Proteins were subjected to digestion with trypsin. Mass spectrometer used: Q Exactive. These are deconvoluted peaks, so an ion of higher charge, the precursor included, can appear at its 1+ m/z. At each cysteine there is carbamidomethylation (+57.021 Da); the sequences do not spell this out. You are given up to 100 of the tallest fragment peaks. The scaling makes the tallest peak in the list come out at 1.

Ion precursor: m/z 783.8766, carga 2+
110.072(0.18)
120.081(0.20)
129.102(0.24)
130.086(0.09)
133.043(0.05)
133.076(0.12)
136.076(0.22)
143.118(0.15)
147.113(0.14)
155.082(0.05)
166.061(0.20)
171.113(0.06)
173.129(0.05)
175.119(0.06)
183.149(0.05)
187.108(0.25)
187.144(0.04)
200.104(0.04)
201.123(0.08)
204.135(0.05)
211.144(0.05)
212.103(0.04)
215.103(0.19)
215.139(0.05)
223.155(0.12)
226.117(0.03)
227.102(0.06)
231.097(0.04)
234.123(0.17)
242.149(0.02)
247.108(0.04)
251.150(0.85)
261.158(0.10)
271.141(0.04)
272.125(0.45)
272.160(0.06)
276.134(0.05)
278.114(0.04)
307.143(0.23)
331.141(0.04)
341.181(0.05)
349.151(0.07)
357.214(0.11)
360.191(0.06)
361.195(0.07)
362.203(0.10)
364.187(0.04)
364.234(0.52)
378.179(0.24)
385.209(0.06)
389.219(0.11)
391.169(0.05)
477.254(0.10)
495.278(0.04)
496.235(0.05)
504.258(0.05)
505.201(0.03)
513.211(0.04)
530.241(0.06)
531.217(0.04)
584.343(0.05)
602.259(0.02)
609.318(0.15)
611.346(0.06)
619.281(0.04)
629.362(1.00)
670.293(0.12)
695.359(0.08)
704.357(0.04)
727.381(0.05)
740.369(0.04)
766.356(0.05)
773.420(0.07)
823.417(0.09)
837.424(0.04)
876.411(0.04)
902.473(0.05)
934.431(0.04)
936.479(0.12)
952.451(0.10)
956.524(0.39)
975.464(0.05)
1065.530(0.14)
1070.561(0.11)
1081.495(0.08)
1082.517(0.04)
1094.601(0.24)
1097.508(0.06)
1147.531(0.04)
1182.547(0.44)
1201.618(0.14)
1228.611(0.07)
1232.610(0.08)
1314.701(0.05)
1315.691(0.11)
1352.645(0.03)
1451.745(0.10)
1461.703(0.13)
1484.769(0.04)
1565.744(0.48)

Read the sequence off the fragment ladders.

The precursor, m/z 783.8766 with charge state 2+, has neutral mass 1565.739 Da.

We read the y series from the C-terminus, starting from water plus a proton (19.018):
y1 147.113: +128.095 = K
y2 307.143: +160.030 = C(+57.02)
y3 378.179: +71.036 = A
y4 477.254: +99.075 = V
y6 695.359: +218.105 = a gap that could be A + F
y7 823.417: +128.058 = Q
y8 952.451: +129.034 = E
y9 1081.495: +129.044 = E
y10 1182.547: +101.052 = T
y12 1352.645: +170.098 = a gap that could be A + V, or G + L/I
Whole peptide (MH+) minus the last y ion: 214.10 = a gap that could be D + V

The b-ion series, read from the N-terminus, with a start of 1.007 (one proton):
b2 215.103: +214.096 = a gap that could be D + V
b3 272.125: +57.022 = G
b4 385.209: +113.084 = L/I

Sequence with mass gaps: <gap 214.096>GLTEEQ<gap 218.105>VACK. Leu and Ile weigh the same, so both are written L.

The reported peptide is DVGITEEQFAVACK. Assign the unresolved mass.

DV accounts for the 214.096 gap (calc. 214.095).
FA accounts for the 218.105 gap (calc. 218.106).
Calculated mass 1565.740 Da; observed 1565.739 Da.

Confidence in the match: 99%
Fragment ions:
- Imm-F, 120.081
- y1-H2O+, 129.102
- y1-NH3+, 130.086
- Imm-C(cam), 133.043
- y1+, 147.113
- a2+, 187.108
- b2+, 215.103
- int(AVA), 242.149
- b3+, 272.125
- int(GIT), 272.160
- y2+, 307.143
- int(VAC), 331.141
- a4+, 357.214
- y3+, 378.179
- b4+, 385.209
- int(FAVA), 389.219
- y4+, 477.254
- y6+, 695.359
- y7+, 823.417
- y8-H2O+, 934.431
- y8+, 952.451
- y9+, 1081.495
- y10+, 1182.547
- y12+, 1352.645
- y13+, 1451.745